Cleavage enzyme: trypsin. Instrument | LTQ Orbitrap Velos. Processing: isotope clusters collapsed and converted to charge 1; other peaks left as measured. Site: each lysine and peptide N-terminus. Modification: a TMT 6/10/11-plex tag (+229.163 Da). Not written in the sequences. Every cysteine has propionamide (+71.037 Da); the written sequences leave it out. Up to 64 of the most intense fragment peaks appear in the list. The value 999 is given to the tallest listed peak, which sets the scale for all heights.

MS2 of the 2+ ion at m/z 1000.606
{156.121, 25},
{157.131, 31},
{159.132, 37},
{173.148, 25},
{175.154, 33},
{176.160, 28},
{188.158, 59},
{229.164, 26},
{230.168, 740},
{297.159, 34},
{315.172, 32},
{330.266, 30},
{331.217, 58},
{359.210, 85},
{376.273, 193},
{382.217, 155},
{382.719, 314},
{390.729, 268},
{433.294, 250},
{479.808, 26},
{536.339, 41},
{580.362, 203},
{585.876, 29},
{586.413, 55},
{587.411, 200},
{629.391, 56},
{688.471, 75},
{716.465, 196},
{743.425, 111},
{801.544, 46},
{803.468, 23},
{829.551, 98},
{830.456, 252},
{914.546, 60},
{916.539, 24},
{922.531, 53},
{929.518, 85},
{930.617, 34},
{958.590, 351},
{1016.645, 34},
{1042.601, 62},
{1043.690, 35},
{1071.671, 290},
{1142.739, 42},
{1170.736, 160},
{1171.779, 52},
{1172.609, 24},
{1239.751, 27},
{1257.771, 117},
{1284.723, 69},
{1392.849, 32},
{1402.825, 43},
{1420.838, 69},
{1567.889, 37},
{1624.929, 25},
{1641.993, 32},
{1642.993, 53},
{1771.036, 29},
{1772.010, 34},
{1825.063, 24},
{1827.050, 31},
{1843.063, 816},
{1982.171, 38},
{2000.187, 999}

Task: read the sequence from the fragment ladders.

Neutral mass 1999.197 Da (precursor m/z 1000.606, 2+).

For the y series, read from the C-terminus and start from water plus a proton (19.018):
y1 376.273: +357.255 = K(+229.16)
y2 433.294: +57.021 = G
y3 580.362: +147.068 = F
y4 743.425: +163.063 = Y
y5 830.456: +87.031 = S
y6 929.518: +99.062 = V
y7 1042.601: +113.083 = L/I
y9 1284.723: +242.122 = perhaps E + L/I (order unknown)
y10 1641.993: +357.270 = K(+229.16)
From the last y ion to the whole peptide (MH+): 358.21 = E with the terminal +229.16

Here is the b series, read from the N-terminus and starting from a proton (1.007):
b1 359.210: +358.203 = E with the terminal +229.16
b2 716.465: +357.255 = K(+229.16)
b3 829.551: +113.086 = L/I
b4 958.590: +129.039 = E
b5 1071.671: +113.081 = L/I
b6 1170.736: +99.065 = V
b7 1257.771: +87.035 = S
b8 1420.838: +163.067 = Y
b9 1567.889: +147.051 = F
b10 1624.929: +57.040 = G
MH+ minus water minus the last b ion: 357.27 = K(+229.16)

Peptide match EKLELVSYFGK; calc. mass 1999.196 Da. Note that the steps do not separate L from I.

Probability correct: 0.99
Matched peaks: {"376.273": "y(1)+ +K", "433.294": "y(2)+ +G", "580.362": "y(3)+ +F", "743.425": "y(4)+ +Y", "830.456": "y(5)+ +S", "929.518": "y(6)+ +V", "1042.601": "y(7)+ +L", "1284.723": "y(9)+ +LE", "1641.993": "y(10)+ +K", "359.210": "b(1)+ +E", "716.465": "b(2)+ +K", "829.551": "b(3)+ +L", "958.590": "b(4)+ +E", "1071.671": "b(5)+ +L", "536.339": "b(5)++", "1170.736": "b(6)+ +V", "585.876": "b(6)++", "1257.771": "b(7)+ +S", "629.391": "b(7)++", "1420.838": "b(8)+ +Y", "1567.889": "b(9)+ +F", "1624.929": "b(10)+ +G", "1239.751": "b(7)-H2O+", "1402.825": "b(8)-H2O+", "331.217": "a(1)+", "688.471": "a(2)+", "801.544": "a(3)+", "1142.739": "a(6)+", "1392.849": "a(8)+", "2000.187": "prec+", "230.168": "intact tag", "1642.993": "y(10)+ isotope"}